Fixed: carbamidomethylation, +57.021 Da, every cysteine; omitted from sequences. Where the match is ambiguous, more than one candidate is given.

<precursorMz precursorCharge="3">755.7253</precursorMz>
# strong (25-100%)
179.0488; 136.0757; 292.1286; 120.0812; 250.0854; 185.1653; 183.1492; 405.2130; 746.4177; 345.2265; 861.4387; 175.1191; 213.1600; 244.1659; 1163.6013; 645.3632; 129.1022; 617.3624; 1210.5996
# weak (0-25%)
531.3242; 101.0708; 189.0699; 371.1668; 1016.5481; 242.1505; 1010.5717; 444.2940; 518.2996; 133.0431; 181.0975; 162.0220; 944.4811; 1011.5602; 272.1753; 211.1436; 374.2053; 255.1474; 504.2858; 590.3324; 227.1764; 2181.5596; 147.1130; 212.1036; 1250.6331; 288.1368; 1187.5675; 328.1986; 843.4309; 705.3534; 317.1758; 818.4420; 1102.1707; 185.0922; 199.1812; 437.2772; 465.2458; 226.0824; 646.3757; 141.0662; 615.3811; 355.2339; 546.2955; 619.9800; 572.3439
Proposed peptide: VIYQLIVGQNEM(+15.99)DTNSVAVR
Chance of being right: 99%
Calculated mass: 2264.1471 Da
Mass error: +3.1 ppm
Intensity explained: 42%
Bonds covered: 10 of 19
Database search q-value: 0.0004
Protein: Threonine--tRNA ligase (thrS, S5ZK57)
Identified fragments: 101.07 -> imm Q, 136.08 -> imm Y, 175.12 -> y1, 185.17 -> a2, 213.16 -> b2, 328.20 -> y3-NH3, 345.23 -> y3, 355.23 -> internal QLI, 405.21 -> internal IYQ, 444.29 -> y4, 504.29 -> b4, 518.30 -> internal IYQL, 531.32 -> y5, 617.36 -> b5, 645.36 -> y6, 746.42 -> y7, 843.43 -> y8-H2O, 861.44 -> y8, 944.48 -> y9-CH4SO, 1187.57 -> y11-CH4SO

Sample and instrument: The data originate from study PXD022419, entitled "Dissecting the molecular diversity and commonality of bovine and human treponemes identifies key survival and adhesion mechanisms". The peptides come from proteins digested with trypsin. Tandem mass spectra were obtained on Q Exactive.